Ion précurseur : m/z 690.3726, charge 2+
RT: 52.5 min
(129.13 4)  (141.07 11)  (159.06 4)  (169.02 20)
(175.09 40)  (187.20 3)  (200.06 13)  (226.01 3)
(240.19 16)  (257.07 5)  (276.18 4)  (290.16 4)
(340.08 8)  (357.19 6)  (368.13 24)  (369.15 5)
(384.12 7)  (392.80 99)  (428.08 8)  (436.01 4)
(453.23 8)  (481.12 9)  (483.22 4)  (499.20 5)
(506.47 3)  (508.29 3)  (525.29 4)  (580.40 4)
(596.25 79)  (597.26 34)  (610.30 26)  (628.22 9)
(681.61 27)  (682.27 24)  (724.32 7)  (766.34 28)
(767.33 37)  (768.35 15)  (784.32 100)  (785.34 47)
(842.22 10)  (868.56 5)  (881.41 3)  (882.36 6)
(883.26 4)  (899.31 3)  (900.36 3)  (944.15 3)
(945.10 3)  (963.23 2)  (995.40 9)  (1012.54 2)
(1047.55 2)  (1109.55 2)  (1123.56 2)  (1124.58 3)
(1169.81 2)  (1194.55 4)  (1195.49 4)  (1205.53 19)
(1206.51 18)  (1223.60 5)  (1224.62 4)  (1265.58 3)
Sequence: PAAQLDPQLRDR
Posterior probability: 99%
Modifications: none | Elemental formula: C58H98N20O19 | Mass error: -0.8 ppm | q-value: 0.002 | Protein: Pyruvate carboxylase (LOC108715122, A0A1L8GCZ4) | Location: 279-290 | Species: Xenopus laevis | Precursor neutral mass: 1378.731 Da | Cleavage: one end was not made by the enzyme | Order not shown by the fragments: P1-A2, P7-R10
Assignments: 141.07 = a2, 169.02 = b2, 175.09 = y1, 240.19 = b3, 290.16 = y2, 340.08 = a4, 368.13 = b4, 369.15 = b4 M+1, 392.80 = y6++, 428.08 = y3-H2O, 453.23 = a5, 481.12 = b5, 596.25 = b6, 597.26 = b6 M+1, 681.61 = p-H2O++, 682.27 = p-NH3++, 766.34 = y6-H2O, 767.33 = y6-NH3, 768.35 = y6-NH3 M+1, 784.32 = y6, 785.34 = y6 M+1, 881.41 = y7-H2O, 882.36 = y7-NH3, 883.26 = y7-NH3 M+1, 899.31 = y7, 995.40 = y8-NH3, 1012.54 = y8, 1123.56 = y9-NH3, 1194.55 = y10-NH3, 1205.53 = b11, 1265.58 = y11-NH3

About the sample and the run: Taxonomy: Xenopus laevis. Sample conditions: material: egg extract; extract: biotinylated H3.3 N-terminal tail peptide pull-down, streptavidin beads. The digest was prepared with trypsin. Fragment spectra were generated by HCD and measured on Orbitrap Fusion. Expect fragment mass errors of up to 0.5 m/z.